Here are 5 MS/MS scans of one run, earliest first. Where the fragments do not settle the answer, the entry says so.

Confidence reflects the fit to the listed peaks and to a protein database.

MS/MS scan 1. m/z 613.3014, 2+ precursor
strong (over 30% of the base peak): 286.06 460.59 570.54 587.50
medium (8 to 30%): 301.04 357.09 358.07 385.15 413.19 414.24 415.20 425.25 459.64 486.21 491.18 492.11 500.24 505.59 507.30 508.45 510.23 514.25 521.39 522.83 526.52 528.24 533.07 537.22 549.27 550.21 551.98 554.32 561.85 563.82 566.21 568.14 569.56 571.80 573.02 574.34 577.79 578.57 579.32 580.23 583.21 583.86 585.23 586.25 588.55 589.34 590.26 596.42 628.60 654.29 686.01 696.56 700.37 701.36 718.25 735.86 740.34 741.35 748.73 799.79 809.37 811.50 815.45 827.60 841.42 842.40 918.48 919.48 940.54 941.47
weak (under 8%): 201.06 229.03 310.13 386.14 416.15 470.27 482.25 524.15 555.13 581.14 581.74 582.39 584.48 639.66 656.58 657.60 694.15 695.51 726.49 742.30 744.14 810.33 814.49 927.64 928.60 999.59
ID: [Carbamidomethyl]-LDVTSVEDYK (prob. 0.40)
Matched peaks:
310.13,y2
425.25,y3
554.32,y4
740.34,y6
841.42,y7
940.54,y8
286.06,b2
385.15,b3
486.21,b4
537.22,y4-NH3
654.29,b6-H2O
357.09,a3
741.35,y6 isotope
842.40,y7 isotope
941.47,y8 isotope

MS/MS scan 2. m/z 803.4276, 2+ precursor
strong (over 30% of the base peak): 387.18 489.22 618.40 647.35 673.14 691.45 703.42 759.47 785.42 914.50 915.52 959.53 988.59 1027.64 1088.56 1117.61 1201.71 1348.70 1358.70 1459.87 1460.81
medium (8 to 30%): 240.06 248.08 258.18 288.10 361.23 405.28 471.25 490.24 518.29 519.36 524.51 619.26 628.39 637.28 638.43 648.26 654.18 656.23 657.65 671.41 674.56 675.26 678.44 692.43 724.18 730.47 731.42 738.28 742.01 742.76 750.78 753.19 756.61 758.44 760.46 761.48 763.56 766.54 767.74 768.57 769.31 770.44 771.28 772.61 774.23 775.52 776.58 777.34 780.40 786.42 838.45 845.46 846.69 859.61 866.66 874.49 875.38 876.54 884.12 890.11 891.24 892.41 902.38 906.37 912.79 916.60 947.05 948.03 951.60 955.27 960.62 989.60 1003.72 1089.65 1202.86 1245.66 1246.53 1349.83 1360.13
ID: [Carbamidomethyl]-ISFLENNLEQLTK (prob. 0.75)
Matched peaks:
248.08,y2
361.23,y3
489.22,y4
618.40,y5
731.42,y6
845.46,y7
959.53,y8
1088.56,y9
1201.71,y10
1348.70,y11
258.18,b2
405.28,b3
518.29,b4
647.35,b5
988.59,b8
1117.61,b9
1245.66,b10
1358.70,b11
1459.87,b12
240.06,b2-H2O
387.18,b3-H2O
490.24,y4 isotope
619.26,y5 isotope
648.26,b5 isotope
960.62,y8 isotope
1089.65,y9 isotope
1202.86,y10 isotope
1349.83,y11 isotope
1460.81,b12 isotope

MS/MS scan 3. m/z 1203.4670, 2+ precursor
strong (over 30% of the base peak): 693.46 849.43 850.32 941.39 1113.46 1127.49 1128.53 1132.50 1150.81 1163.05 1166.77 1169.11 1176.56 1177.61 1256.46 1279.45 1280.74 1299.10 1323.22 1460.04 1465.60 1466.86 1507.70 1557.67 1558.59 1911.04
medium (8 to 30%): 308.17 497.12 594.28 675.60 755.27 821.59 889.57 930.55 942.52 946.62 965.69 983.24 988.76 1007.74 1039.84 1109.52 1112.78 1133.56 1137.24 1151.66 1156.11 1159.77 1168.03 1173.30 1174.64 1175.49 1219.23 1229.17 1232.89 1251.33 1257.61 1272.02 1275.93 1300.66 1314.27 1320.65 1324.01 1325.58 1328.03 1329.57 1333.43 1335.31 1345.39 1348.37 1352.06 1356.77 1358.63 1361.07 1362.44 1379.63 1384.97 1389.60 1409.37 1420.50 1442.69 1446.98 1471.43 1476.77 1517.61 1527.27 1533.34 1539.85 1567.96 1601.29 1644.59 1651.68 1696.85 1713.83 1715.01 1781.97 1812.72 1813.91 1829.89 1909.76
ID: DYEE[Carbamidomethyl]VGVDSVEGEGEEEGEEY (prob. 0.10); or DYE[Carbamidomethyl]EVGVDSVEGEGEEEGEEY (prob. 0.10); or [Carbamidomethyl]-DYEEVGVDSVEGEGEEEGEEY (prob. 0.10); or D[Carbamidomethyl]YEEVGVDSVEGEGEEEGEEY (prob. 0.05)
Matched peaks under the best match:
497.12,y4
755.27,y6
941.39,y8
1127.49,y10
1256.46,y11
1442.69,y13
1557.67,y14
1713.83,y16
1812.72,y17
594.28,b4
693.46,b5
849.43,b7
1279.45,b11
1465.60,b13
1651.68,b15
1909.76,b17
1132.50,b10-H2O
850.32,b7 isotope
942.52,y8 isotope
1128.53,y10 isotope
1133.56,b10-H2O isotope
1257.61,y11 isotope
1715.01,y16 isotope
1813.91,y17 isotope

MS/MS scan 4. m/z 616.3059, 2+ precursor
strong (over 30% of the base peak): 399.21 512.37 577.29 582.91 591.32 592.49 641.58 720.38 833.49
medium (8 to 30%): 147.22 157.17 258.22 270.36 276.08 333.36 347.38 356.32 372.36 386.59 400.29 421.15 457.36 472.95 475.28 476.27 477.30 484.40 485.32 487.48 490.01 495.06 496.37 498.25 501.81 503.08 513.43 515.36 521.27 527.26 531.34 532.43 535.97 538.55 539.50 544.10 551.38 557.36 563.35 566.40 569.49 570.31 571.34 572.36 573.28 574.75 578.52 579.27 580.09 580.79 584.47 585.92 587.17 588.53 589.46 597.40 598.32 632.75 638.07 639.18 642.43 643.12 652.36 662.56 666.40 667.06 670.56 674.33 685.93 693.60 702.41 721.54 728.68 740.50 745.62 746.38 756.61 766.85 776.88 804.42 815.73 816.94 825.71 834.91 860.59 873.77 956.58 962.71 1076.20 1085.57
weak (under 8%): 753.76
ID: [Carbamyl]-IIEIEDEAEK (prob. 0.90)
PTMs: carbamylation on the N-terminus
Theoretical neutral mass: 1230.5980 Da
Share of listed intensity explained: 31%
Stretches of unproven order: none
Matched peaks:
147.22,y1
276.08,y2
347.38,y3
476.27,y4
591.32,y5
720.38,y6
833.49,y7
962.71,y8
157.17,b1
270.36,b2
399.21,b3
512.37,b4
641.58,b5
956.58,b8
1085.57,b9
484.40,a4
400.29,b3 isotope
513.43,b4 isotope
642.43,b5 isotope
721.54,y6 isotope

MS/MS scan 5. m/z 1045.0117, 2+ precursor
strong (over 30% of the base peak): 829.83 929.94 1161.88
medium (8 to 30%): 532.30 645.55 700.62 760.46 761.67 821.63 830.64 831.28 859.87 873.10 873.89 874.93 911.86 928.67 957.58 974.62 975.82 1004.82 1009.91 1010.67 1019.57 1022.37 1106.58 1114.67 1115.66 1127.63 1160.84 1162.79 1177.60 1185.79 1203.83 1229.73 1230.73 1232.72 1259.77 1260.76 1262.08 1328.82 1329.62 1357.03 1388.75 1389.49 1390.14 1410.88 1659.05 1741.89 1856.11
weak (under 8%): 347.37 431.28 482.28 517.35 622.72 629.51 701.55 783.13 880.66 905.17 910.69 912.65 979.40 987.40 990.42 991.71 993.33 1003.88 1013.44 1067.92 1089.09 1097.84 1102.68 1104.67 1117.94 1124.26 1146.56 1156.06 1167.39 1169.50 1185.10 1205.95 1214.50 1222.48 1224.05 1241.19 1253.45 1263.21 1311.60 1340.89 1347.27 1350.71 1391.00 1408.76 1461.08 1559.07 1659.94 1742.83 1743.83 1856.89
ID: DDLSPTAEVWDVDQGLISK picked at isotope +1 (prob. 0.99)
PTMs: none
Theoretical neutral mass: 2087.0059 Da
Share of listed intensity explained: 36%
Stretches of unproven order: P5-T6, G15-L16, I17-K19
Matched peaks:
347.37,y3
517.35,y5
645.55,y6
760.46,y7
974.62,y9
1160.84,y10
1259.77,y11
1388.75,y12
829.83,y15^2
873.10,y16^2
929.94,y17^2
987.40,y18^2
431.28,b4
629.51,b6
700.62,b7
928.67,b9
1114.67,b10
1229.73,b11
1328.82,b12
1741.89,b16
957.58,y9-NH3
910.69,b9-H2O
1230.73,b11 isotope
1742.83,b16 isotope

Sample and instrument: The sample is from Homo sapiens. Recorded for this sample: strain: 38HK (HPV38 E6/E7-transformed keratinocytes); material: nuclear protein extract; extract: tandem affinity purification (IgG then calmodulin). Digest: trypsin. How were the spectra acquired? On LTQ Orbitrap Elite, using CID. Expect fragment mass errors of up to 0.5 m/z.